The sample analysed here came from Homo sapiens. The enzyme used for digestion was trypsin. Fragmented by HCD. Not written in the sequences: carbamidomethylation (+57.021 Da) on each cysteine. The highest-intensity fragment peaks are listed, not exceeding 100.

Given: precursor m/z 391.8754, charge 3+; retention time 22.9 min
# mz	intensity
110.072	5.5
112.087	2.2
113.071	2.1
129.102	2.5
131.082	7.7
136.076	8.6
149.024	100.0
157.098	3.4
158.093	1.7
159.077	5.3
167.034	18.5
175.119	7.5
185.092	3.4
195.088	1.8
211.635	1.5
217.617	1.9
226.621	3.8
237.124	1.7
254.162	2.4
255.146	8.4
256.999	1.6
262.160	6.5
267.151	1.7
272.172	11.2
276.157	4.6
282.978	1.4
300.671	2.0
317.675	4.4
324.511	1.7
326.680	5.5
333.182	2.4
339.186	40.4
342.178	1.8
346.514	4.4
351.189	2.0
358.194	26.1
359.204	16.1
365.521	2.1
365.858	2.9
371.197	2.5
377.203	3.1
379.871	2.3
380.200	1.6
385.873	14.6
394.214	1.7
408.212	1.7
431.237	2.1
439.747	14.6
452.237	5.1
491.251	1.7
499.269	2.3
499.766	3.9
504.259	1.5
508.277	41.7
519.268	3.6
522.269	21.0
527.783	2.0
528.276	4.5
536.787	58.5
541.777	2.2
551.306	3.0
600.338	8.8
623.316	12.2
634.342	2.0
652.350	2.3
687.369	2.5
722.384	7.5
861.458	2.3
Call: TGHRVTYSPR
Posterior probability: 99%
Close rivals: none close
Elemental formula: C50H80N18O15; Monoisotopic mass: 1172.6051 Da; Source protein: Ubiquitin carboxyl-terminal hydrolase 47 (USP47, Q96K76); Residues: 1346-1355; Species: Homo sapiens; Precursor neutral mass: 1172.604 Da
Fragment assignments: y_1 175.119, y_2 272.172, y_3 359.204, y_4 522.269, y_5 623.316, y_6 722.384, y_7^2 439.747, y_8^2 508.277, y_8^3 339.186, y_9^2 536.787, y_9^3 358.194, b_2 159.077, b_4 452.237, b_4^2 226.621, b_5 551.306, b_5^2 276.157, b_6 652.350, b_6^2 326.680, b_7^2 408.212, y_1-NH3 158.093, y_2-H2O 254.162, y_2-NH3 255.146, y_3-NH3 342.178, y_4-H2O 504.259, y_7-NH3 861.458, y_7-NH3^2 431.237, y_8-H2O^2 499.269, y_8-NH3^2 499.766, y_9-H2O^2 527.783, y_9-NH3^2 528.276, b_4-H2O^2 217.617, b_5-H2O^2 267.151, b_6-H2O 634.342, b_6-H2O^2 317.675, b_9-H2O^2 491.251, a_2 131.082, p-H2O^3 385.873, SP-CO internal 157.098, SP internal 185.092, GH internal 195.088, GHR internal 351.189, imm H 110.072, imm R-NH3 112.087, imm Y 136.076